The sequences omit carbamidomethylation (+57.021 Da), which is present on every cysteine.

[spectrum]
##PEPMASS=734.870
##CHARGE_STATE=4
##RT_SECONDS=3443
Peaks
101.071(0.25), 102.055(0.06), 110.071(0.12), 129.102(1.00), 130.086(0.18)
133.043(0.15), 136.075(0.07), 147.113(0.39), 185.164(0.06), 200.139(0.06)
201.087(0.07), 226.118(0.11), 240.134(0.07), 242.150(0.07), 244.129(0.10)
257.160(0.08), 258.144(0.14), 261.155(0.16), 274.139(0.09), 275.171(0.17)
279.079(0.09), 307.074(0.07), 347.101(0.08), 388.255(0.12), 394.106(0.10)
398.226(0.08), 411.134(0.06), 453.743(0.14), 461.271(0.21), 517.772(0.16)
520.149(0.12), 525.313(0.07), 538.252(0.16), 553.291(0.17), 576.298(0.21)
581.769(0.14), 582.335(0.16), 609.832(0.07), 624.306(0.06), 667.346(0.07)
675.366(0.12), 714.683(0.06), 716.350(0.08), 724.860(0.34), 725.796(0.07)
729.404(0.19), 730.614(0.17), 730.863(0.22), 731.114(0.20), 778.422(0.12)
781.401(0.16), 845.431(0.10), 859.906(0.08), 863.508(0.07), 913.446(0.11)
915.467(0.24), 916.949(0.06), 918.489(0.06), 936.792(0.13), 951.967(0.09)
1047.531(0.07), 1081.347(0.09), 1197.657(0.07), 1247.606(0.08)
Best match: KALQEAHQQALDDLQAEEDKVN(deam)SLNK (0.98)
Elemental formula: C123H202N36O47; Theoretical neutral mass: 2935.4523 Da; Protein: Myosin-3 (MYH3, P11055); Species: Homo sapiens; Precursor neutral mass: 2935.451 Da
Fragment ions:
101.07: imm Q
102.06: imm E
110.07: imm H
129.10: y1-18
130.09: y1-17
147.11: y1
200.14: b2
201.09: int. EA
242.15: int. LQ
244.13: y2-17
261.16: y2
453.74: b8^2+
461.27: y4
517.77: b9^2+
553.29: b10^2+
576.30: y5
609.83: b11^2+
624.31: y11^2+
667.35: b12^2+
675.37: y6
716.35: b13-17^2+
724.86: b13^2+
730.61: prec-17^4+
730.86: prec-17^4+ M+1
731.11: prec-17^4+ M+2
778.42: b7
781.40: b14^2+
845.43: b15^2+
859.91: y15^2+
918.49: y8
936.79: y25^3+
951.97: y17^2+
1047.53: y9
1247.61: y11

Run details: In terms of species, the sample is from Homo sapiens. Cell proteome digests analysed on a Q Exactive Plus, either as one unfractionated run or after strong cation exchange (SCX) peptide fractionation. Sample conditions: method: strong cation exchange fractionation; extract: strong cation exchange peptide fraction; fraction: SCX fraction 5. For digestion, trypsin was used. Fragmentation was done with HCD.